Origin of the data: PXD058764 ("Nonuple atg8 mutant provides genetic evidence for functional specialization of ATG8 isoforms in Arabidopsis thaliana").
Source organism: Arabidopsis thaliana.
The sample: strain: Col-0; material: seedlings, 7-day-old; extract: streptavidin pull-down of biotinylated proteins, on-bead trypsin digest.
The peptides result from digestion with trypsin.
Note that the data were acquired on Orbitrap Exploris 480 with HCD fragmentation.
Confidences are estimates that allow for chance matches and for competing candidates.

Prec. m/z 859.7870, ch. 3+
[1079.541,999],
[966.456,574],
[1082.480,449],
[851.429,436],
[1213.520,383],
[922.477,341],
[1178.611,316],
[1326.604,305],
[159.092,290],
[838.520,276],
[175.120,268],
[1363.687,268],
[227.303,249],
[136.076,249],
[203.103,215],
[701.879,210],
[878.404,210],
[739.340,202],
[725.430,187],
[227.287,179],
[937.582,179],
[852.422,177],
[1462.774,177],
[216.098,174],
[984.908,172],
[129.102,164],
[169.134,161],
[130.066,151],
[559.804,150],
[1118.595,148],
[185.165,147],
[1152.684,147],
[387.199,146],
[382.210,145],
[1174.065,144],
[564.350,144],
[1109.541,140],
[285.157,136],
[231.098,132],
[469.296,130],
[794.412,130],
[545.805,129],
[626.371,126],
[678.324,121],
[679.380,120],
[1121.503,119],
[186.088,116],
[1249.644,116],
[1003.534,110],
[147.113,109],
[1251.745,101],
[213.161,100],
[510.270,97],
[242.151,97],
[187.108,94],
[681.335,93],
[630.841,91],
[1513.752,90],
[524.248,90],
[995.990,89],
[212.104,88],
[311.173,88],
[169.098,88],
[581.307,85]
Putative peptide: KAGQQLVIVSQVLMDDINTGYER (99%)
Modified residues: none
Chemical formula: C111H185N31O37S
Calculated monoisotopic mass: 2576.3268 Da
Error: +4.8 ppm
Neutral mass: 2576.339 Da
Order not fixed by the main ion series: K1-L6, S10-Q11, N18-T19, G20-E22
Ions assigned:
[1079.541,999] = none,
[966.456,574] = none,
[1082.480,449] = y9,
[851.429,436] = none,
[1213.520,383] = y10,
[922.477,341] = none,
[1178.611,316] = none,
[1326.604,305] = y11,
[159.092,290] = none,
[838.520,276] = b8,
[175.120,268] = y1,
[1363.687,268] = none,
[227.303,249] = none,
[136.076,249] = Y immonium,
[203.103,215] = none,
[701.879,210] = none,
[878.404,210] = none,
[739.340,202] = y6,
[725.430,187] = b7,
[227.287,179] = none,
[937.582,179] = b9,
[852.422,177] = y7,
[1462.774,177] = none,
[216.098,174] = none,
[984.908,172] = none,
[129.102,164] = none,
[169.134,161] = none,
[130.066,151] = none,
[559.804,150] = none,
[1118.595,148] = none,
[185.165,147] = none,
[1152.684,147] = b11,
[387.199,146] = none,
[382.210,145] = none,
[1174.065,144] = none,
[564.350,144] = none,
[1109.541,140] = none,
[285.157,136] = none,
[231.098,132] = none,
[469.296,130] = b9²⁺,
[794.412,130] = none,
[545.805,129] = none,
[626.371,126] = b6,
[678.324,121] = none,
[679.380,120] = none,
[1121.503,119] = none,
[186.088,116] = none,
[1249.644,116] = none,
[1003.534,110] = none,
[147.113,109] = none,
[1251.745,101] = b12,
[213.161,100] = none,
[510.270,97] = none,
[242.151,97] = none,
[187.108,94] = none,
[681.335,93] = none,
[630.841,91] = none,
[1513.752,90] = none,
[524.248,90] = y4,
[995.990,89] = none,
[212.104,88] = none,
[311.173,88] = none,
[169.098,88] = none,
[581.307,85] = none